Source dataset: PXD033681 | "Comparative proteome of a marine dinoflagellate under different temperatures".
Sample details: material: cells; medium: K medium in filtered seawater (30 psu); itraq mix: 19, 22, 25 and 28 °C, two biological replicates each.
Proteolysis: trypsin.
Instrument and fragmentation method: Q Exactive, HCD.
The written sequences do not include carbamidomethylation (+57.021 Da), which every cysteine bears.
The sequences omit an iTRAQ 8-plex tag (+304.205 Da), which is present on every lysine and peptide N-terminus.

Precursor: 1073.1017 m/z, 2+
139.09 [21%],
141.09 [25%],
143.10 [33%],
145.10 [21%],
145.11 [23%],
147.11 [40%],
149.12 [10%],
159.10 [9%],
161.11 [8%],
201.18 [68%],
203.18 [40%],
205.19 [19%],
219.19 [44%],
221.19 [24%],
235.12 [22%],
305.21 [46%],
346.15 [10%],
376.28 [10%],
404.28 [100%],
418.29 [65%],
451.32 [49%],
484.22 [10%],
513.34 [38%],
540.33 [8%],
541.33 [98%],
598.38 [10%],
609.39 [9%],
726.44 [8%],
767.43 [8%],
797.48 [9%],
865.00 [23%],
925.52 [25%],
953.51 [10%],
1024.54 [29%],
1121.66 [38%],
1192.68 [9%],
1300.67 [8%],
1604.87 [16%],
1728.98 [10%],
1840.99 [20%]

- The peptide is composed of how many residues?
  A total of 14 residues.

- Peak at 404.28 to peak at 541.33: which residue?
  Difference 137.05, in line with histidine (H) (residue mass 137.06).

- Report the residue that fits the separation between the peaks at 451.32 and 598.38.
  The gap equals 147.06 and corresponds to phenylalanine (F), which has a residue mass of 147.07.

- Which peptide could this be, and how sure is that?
  VHPEWAPVGAAQFK (0.99)

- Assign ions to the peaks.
  * 404.28 = b(1)
* 541.33 = b(2)
* 451.32 = y(1)
* 305.21 = tag ion
* 1121.66 = y(8)
* 513.34 = a(2)
* 1024.54 = b(6)
* 925.52 = y(6)
* 235.12 = int HP
* 1604.87 = y(12)
* 376.28 = a(1)
* 598.38 = y(2)
* 953.51 = b(5)
* 797.48 = y(4)
* 1192.68 = y(9)
* 726.44 = y(3)
* 767.43 = b(4)

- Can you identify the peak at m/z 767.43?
  mz=767.43; ion=b(4); description=the first 4 residues (VHPE), charge 1+

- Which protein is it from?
  Peptidyl-prolyl cis-trans isomerase (PCOR1329_LOCUS42398, A0ABN9TU90, Prorocentrum cordatum), residues 95 to 108.